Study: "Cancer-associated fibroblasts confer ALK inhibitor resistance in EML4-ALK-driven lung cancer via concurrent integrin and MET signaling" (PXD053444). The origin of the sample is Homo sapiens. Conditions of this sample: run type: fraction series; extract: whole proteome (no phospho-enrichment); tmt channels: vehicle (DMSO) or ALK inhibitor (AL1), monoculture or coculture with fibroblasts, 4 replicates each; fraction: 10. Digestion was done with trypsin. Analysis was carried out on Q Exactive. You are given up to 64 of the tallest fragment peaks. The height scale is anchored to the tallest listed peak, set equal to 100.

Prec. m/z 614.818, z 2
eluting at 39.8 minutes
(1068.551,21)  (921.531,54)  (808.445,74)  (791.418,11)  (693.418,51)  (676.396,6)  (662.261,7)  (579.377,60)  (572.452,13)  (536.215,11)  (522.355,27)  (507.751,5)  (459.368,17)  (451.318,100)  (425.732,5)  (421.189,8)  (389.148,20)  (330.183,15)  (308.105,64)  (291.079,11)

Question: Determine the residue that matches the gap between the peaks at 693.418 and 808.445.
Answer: Gap of 115.027 observed, consistent with residue mass 115.027 for aspartate (D).

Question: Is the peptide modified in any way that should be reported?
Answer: Yes, the following: carbamidomethylation on C2 and a TMTpro tag on K8.

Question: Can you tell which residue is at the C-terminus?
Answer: That is lysine (K).

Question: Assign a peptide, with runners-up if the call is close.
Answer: FC(+57.02)LDNGAK(+304.21)
ID confidence: almost certain, 99%

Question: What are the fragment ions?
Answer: 308.105 is b2 | 389.148 is internal-C(+57.02)LD | 421.189 is b3 | 451.318 is y1 | 522.355 is y2 | 536.215 is b4 | 579.377 is y3 | 676.396 is y4-17 | 693.418 is y4 | 791.418 is y5-17 | 808.445 is y5 | 921.531 is y6

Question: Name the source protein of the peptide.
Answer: Phosphoglycerate kinase 1 (PGK1, P00558), residues 49 to 56.

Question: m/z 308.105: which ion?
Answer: Ion: b2. m/z: 308.105. Corresponds to the first 2 residues (FC), charge 1+.

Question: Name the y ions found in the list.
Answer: y1, y2, y3, y4, y5 and y6.